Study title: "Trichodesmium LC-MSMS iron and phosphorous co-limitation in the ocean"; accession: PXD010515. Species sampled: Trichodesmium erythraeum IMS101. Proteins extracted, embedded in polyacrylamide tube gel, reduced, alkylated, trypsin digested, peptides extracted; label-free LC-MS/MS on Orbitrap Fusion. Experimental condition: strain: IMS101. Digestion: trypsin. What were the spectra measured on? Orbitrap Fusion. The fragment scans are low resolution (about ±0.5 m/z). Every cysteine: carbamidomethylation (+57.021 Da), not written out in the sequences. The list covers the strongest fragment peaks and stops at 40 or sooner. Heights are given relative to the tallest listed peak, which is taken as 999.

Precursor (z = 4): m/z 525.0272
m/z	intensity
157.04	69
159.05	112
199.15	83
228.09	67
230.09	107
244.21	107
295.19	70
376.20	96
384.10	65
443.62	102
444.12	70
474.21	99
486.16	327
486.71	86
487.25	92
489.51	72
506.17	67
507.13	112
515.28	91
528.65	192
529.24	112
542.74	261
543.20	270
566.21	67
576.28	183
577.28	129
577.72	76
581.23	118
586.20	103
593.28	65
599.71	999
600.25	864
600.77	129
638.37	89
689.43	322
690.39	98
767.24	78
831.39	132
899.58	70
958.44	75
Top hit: DRDGHWFGINPLLAETKK, probability 99%
Mods: none
Molecular formula: C95H145N27O27
Calculated mass: 2096.0803 Da
Error: -0.3 ppm
Protein match: KAP NTPase domain-containing protein (Tery_3770, Q10Y56)
Residues the ladder does not order: D1-G4, F7-G8, P11-L12, A14-E15, T16-K18
Explained peaks:
159.05 → imm. W
244.21 → a2
376.20 → y3
384.10 → b6^2
444.12 → b4
486.16 → b8^2
507.13 → y9^2
543.20 → b9^2
576.28 → y5
581.23 → b5
599.71 → b10^2
689.43 → y6
690.39 → y6+i
767.24 → b6
899.58 → y8